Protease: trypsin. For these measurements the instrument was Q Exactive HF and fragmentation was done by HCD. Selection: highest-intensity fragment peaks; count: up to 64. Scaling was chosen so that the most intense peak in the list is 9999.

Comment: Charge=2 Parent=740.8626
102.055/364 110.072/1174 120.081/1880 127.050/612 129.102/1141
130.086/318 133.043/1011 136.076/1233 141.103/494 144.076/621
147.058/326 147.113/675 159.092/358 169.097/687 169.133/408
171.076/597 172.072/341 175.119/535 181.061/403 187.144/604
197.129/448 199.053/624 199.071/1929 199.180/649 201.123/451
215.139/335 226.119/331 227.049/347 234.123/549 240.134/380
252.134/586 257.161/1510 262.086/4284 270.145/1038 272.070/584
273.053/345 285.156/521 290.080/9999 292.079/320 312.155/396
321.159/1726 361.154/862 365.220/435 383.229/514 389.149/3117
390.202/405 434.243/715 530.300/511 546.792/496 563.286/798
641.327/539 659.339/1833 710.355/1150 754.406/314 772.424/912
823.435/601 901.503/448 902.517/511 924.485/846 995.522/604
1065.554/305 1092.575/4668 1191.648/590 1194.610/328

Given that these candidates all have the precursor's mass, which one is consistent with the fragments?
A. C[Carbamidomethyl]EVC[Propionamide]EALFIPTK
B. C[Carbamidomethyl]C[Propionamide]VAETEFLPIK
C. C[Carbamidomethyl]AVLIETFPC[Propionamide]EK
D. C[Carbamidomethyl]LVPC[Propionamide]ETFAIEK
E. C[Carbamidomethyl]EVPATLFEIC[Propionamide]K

Candidate E. Ion types: b and y; matched: 6 for A, 1 for B, 1 for C, 1 for D and 13 for E.

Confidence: 90%
Marked peaks: 102.06: immonium E, 120.08: immonium F, 129.10: y(1)-18, 130.09: y(1)-17, 133.04: a(1), 141.10: internal-PA-28, 147.11: y(1), 169.10: internal-PA, 169.13: internal-VP-28, 187.14: internal-TL-28, 197.13: internal-VP, 215.14: internal-TL, 252.13: internal-PAT-18, 262.09: a(2), 270.15: internal-PAT, 272.07: b(2)-18, 290.08: b(2), 321.16: y(2), 361.15: a(3), 383.23: internal-PATL, 389.15: b(3), 390.20: internal-LFE, 434.24: y(3), 530.30: internal-PATLF, 546.79: y(9)(2+), 563.29: y(4), 659.34: internal-PATLFE, 710.36: y(5), 823.44: y(6), 924.49: y(7), 995.52: y(8), 1092.58: y(9), 1191.65: y(10)